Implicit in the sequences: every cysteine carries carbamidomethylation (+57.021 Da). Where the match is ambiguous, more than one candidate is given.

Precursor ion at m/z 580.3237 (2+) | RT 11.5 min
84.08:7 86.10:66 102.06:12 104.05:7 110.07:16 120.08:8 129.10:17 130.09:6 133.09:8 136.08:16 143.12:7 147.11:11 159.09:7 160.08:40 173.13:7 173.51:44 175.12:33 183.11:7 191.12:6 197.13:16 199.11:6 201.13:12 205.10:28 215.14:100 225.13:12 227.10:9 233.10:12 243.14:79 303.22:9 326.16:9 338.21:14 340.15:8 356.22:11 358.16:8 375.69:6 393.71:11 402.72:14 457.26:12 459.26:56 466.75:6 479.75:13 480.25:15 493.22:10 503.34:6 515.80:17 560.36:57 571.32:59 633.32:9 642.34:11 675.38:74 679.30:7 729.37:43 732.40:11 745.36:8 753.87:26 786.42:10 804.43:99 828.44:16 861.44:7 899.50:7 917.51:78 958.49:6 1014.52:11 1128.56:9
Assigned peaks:
175.12  y1+ +R
303.22  y2+ +K
503.34  y4+ +SI
560.36  y5+ +G
675.38  y6+ +D
804.43  y7+ +E
402.72  y7++
917.51  y8+ +L
459.26  y8++
515.80  y9++ +L
243.14  b2+ +EL
356.22  b3+ +L
786.42  y7-H2O+
393.71  y7-H2O++
899.50  y8-H2O+
225.13  b2-H2O+
338.21  b3-H2O+
102.06  a1+
215.14  a2+
571.32  prec-H2O++
173.13  int(SI-CO)
183.11  int(SI-H2O)
201.13  int(SI)
340.15  int(LED-H2O)
358.16  int(LED)
84.08  Imm-K-NH3
86.10  Imm-L/I
Interpretation: ELLEDGSIKR
Confidence in the match: confident
Modified residues: none
Calculated monoisotopic mass: 1158.6245 Da
Error: +7.2 ppm
Cleavages seen: 8 of 9
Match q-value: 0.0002
Source protein: D-arabinose dehydrogenase [NAD(P)+] heavy chain (ARA1, P38115)
Location: 83-92
Protein's organism: Saccharomyces cerevisiae

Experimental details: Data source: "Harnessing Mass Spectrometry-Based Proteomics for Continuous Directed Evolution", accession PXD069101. The sample derives from Saccharomyces cerevisiae. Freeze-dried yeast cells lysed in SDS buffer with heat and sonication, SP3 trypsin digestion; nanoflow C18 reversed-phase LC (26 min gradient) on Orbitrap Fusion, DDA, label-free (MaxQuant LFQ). Conditions of this sample: method: nano C18 LC, Orbitrap Fusion DDA, label-free. Proteolytic enzyme: trypsin. Fragmented by HCD.